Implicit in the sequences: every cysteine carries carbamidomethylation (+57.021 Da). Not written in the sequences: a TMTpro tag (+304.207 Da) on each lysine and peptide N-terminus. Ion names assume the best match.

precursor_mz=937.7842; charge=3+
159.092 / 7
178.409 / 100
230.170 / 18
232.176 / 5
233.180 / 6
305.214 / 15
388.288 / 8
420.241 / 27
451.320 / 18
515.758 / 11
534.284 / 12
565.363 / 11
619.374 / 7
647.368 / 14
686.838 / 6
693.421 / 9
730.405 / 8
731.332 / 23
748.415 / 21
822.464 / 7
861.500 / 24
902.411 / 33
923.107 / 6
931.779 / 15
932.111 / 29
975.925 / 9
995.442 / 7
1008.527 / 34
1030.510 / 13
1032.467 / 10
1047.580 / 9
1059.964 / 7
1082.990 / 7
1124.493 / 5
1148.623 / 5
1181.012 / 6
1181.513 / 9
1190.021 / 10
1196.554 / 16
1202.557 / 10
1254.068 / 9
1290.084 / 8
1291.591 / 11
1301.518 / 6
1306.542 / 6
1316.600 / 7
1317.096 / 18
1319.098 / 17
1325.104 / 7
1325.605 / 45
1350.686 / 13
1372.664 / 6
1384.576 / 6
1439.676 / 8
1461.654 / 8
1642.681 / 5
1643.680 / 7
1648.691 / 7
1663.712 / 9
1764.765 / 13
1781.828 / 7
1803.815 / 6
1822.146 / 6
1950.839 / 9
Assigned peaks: y1 at 451.320, y2 at 565.363, y3 at 693.421, y4 at 822.464, y6 at 1008.527, y8 at 1202.557, y10 at 1461.654, y10++ at 731.332, y12 at 1663.712, y13 at 1764.765, y14 at 1950.839, y14++ at 975.925, y15++ at 1032.467, y16++ at 1082.990, y18++ at 1196.554, b1 at 420.241, b2 at 534.284, b3 at 647.368, b4 at 748.415, b5 at 861.500, b6 at 1047.580, b7 at 1148.623, b9 at 1350.686, b13 at 1803.815, b4-H2O at 730.405, a3 at 619.374, precursor-H2O+++ at 931.779, precursor-NH3+++ at 932.111, Imm-W at 159.092, intact tag at 305.214
Candidates, best first: {"DNLTLWTSDMQGDGEEQNK with a sodium ion in place of a proton (+21.982 Da); the site is not settled": 0.90}
Protein match: 14-3-3 protein epsilon (YWHAE, P62258) | Location: 226-244 | Organism: Homo sapiens

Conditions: Species sampled: Homo sapiens. Conditions of this sample: strain: HCT116; material: cell lysate; extract: soluble fraction after 48-58 °C heat gradient; multiplexed treatments: water control, O-acetyl-ADP-ribose, ADP-ribose, nicotinamide, NAD, AMP (1 mM each). Protease used: trypsin. The measurements used Orbitrap Fusion Lumos as the mass spectrometer and HCD for fragmentation.